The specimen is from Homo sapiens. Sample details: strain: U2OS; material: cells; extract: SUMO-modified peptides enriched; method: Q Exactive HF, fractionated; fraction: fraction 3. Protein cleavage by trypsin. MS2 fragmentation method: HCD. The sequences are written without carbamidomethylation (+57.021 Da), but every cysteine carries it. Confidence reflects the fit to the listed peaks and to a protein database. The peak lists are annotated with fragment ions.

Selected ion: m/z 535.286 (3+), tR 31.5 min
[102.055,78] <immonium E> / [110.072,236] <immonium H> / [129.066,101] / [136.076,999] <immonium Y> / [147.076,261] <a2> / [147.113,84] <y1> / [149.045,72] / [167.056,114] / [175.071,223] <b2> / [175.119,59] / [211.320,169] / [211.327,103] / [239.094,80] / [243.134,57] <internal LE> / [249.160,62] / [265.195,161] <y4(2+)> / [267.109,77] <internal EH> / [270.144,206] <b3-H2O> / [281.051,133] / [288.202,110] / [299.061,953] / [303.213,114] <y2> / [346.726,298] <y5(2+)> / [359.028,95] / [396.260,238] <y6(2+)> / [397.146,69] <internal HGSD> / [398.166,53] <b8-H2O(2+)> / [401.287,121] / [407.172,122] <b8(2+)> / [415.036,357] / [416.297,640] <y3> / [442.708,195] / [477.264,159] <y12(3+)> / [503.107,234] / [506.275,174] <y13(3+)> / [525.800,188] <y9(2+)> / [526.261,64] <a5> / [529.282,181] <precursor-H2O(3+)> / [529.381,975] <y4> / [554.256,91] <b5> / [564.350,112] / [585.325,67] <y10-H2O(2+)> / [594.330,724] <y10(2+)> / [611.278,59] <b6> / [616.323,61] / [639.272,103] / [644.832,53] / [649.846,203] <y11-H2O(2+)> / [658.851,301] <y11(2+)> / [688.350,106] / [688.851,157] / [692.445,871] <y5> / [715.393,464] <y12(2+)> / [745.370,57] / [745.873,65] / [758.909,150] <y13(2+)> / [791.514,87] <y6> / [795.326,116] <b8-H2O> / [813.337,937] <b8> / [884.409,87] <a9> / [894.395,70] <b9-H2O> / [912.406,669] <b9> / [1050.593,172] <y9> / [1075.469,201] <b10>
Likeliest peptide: SSLEHGSDVYLLRK - very strong
Calculated mass: 1602.8366 Da | Bonds covered: 12 of 13 | Source protein: General transcription factor II-I repeat domain-containing protein 1 (GTF2IRD1, Q9UHL9) | Position in protein: 117-130 | Observed mass: 1602.836 Da | Residues whose order the peaks leave open: S7-D8